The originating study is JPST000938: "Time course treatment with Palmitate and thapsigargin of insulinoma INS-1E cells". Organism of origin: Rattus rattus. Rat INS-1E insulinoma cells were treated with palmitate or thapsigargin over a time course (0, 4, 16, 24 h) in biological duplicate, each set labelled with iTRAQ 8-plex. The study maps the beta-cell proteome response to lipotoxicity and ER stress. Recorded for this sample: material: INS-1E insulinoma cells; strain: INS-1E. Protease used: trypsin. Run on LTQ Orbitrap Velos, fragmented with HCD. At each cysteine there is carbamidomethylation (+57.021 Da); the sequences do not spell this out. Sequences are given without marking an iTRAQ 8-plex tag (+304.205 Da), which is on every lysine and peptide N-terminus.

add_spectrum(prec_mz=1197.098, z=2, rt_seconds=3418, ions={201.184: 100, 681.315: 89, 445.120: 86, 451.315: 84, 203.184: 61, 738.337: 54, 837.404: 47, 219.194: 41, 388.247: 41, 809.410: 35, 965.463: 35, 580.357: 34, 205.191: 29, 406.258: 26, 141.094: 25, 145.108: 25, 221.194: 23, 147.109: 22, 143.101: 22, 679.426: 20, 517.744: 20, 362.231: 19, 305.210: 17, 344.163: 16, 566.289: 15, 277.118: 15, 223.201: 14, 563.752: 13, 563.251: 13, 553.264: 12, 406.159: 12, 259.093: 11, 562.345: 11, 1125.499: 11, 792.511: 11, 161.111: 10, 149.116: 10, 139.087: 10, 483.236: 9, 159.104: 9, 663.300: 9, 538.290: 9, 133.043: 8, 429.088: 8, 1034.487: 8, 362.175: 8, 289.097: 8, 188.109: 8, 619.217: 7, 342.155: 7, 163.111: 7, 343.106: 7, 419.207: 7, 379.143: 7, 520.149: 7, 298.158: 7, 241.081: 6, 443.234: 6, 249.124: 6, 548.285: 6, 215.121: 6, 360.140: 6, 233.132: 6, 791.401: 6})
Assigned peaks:
m/z 451.315: y1 +K
m/z 580.357: y2 +E
m/z 679.426: y3 +V
m/z 792.511: y4 +L
m/z 406.258: b1 +T
m/z 566.289: b2 +C
m/z 681.315: b3 +D
m/z 738.337: b4 +G
m/z 837.404: b5 +V
m/z 965.463: b6 +Q
m/z 1125.499: b7 +C
m/z 562.345: y2-H2O
m/z 663.300: b3-H2O
m/z 538.290: a2
m/z 809.410: a5
m/z 379.143: int. CAF
m/z 406.159: int. FEE
m/z 133.043: C(cam) immonium
m/z 305.210: whole tag
Rank 1: TCDGVQCAFEELVEK [99%]
PTMs: only the fixed ones
Molecular formula: C88[13C]14H165N25[15N]2O34S2
Theoretical neutral mass: 2392.1864 Da
Intensity explained: 40%
Precursor neutral mass: 2392.181 Da
Residues the ladder does not order: A8-E11